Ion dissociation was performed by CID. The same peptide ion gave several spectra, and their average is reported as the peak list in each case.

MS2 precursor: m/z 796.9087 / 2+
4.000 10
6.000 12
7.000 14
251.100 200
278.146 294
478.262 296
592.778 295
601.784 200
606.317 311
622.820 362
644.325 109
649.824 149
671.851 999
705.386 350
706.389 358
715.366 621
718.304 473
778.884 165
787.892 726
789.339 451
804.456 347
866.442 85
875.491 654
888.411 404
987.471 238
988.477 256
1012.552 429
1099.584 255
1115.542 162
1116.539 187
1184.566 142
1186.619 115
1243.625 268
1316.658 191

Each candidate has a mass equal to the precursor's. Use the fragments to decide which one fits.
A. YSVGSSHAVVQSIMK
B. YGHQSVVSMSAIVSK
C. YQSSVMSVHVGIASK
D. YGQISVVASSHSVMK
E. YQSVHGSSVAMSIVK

A, YSVGSSHAVVQSIMK. The counts of b and y ions that match are 19 for A, 1 for B, 1 for C, 3 for D and 1 for E.

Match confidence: firm, 99%
Explained peaks:
- b2, 251.100
- y2, 278.146
- y4, 478.262
- b12-H2O++, 592.778
- b12++, 601.784
- y5, 606.317
- b13-NH3++, 649.824
- y13++, 671.851
- y6, 705.386
- y14++, 715.366
- b7, 718.304
- precursor-H2O++, 787.892
- b8, 789.339
- y7, 804.456
- y8, 875.491
- b9, 888.411
- b10, 987.471
- b10 iso1, 988.477
- y9, 1012.552
- y10, 1099.584
- b11, 1115.542
- b11 iso1, 1116.539
- b12-H2O, 1184.566
- y11, 1186.619
- y12, 1243.625